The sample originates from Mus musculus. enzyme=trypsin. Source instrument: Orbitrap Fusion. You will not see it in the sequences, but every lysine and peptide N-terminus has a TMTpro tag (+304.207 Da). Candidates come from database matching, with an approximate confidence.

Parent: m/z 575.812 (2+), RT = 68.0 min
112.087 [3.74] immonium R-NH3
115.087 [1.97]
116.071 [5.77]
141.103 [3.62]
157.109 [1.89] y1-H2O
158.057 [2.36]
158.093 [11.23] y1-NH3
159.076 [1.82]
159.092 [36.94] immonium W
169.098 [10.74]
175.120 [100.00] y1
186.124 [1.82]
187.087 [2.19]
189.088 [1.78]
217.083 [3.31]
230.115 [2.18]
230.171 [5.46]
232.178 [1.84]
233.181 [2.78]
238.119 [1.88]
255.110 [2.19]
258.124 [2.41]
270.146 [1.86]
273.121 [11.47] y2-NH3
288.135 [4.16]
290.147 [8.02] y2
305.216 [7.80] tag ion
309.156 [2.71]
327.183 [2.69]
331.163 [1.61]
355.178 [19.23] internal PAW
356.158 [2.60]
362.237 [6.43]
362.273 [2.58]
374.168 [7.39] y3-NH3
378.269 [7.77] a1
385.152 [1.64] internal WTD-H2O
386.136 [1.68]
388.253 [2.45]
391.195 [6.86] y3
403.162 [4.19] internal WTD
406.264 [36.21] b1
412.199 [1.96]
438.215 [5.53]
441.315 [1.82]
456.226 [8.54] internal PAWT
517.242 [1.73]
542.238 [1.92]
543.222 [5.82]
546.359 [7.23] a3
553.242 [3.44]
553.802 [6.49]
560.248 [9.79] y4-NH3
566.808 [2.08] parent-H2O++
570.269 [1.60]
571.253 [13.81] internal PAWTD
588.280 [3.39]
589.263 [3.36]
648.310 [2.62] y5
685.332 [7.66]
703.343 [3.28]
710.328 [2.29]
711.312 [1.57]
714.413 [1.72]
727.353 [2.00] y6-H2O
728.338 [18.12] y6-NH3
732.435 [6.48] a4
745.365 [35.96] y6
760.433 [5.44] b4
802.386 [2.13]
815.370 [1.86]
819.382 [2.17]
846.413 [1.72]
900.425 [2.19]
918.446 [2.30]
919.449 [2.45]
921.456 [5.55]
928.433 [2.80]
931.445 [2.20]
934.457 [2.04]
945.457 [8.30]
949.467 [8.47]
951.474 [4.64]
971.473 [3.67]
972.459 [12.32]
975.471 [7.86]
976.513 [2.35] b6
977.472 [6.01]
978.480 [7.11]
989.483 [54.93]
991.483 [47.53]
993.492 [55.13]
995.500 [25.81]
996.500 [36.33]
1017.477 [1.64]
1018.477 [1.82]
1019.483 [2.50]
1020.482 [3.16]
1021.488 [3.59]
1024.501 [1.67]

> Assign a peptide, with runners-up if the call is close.
1) TPAWTDR - 95%

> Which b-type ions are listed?
b1, b4 and b6.

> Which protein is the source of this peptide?
Synaptojanin-1 (Synj1, Q8CHC4), residues 801 to 807 (not unique: other genes encoding it, 1).

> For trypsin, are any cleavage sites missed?
No, none.